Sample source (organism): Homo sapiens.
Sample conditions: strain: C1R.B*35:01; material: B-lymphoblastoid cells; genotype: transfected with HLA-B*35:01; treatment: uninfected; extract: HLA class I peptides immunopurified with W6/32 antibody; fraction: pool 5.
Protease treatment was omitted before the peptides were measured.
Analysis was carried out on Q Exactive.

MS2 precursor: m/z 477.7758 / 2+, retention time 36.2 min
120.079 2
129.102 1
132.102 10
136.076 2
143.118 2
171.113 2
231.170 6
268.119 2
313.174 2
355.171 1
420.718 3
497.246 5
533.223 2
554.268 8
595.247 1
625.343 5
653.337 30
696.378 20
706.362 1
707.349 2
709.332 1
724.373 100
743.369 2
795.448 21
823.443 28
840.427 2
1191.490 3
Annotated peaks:
* 132.10 = y1
* 231.17 = y2
* 497.25 = b4
* 554.27 = b5
* 653.34 = b6
* 724.37 = b7
* 823.44 = b8
* 706.36 = b7-H2O
* 707.35 = b7-NH3
* 625.34 = a6
* 696.38 = a7
* 795.45 = a8
* 143.12 = internal VA-CO
* 171.11 = internal VA
Top hit: RPQDGVAVL
Conf.: 99%
Formula: C41H71N13O13
Explained intensity: 91%
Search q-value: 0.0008
Protein's organism: Homo sapiens
Measured neutral mass: 953.537 Da